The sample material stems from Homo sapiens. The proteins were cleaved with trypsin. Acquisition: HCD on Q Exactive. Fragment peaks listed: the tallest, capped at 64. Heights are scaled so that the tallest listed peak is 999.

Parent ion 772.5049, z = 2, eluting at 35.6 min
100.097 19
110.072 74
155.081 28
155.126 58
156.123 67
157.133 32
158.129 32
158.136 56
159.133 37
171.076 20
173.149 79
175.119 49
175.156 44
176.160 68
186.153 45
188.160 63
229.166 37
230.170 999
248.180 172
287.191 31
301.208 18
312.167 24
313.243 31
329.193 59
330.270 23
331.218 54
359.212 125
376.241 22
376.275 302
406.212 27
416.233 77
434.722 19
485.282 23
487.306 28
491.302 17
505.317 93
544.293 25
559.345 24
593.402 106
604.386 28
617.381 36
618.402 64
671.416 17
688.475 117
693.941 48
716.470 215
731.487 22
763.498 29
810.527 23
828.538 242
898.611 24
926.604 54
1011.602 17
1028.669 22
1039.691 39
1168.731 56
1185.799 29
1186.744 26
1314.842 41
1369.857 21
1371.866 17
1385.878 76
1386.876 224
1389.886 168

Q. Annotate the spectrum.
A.
y1 376.275
y2 505.317
y3 618.402
y4 731.487
y5 828.538
y6 1185.799
y6++ 593.402
b1 359.212
b2 716.470
b4 926.604
b5 1039.691
b6 1168.731
y2-H2O 487.306
y5-H2O 810.527
a1 331.218
a2 688.475
a4 898.611
parent-H2O++ 763.498
tag ion 230.170

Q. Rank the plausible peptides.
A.
* (tmt)-EK(tmt)PLLEK(tmt): very high, 99%

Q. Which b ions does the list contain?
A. b1, b2, b4, b5 and b6.

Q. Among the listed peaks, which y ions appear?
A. y1, y2, y3, y4, y5 and y6.

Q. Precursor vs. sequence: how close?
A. Expected m/z 772.5050; deviation -0.1 ppm.

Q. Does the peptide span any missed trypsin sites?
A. None present.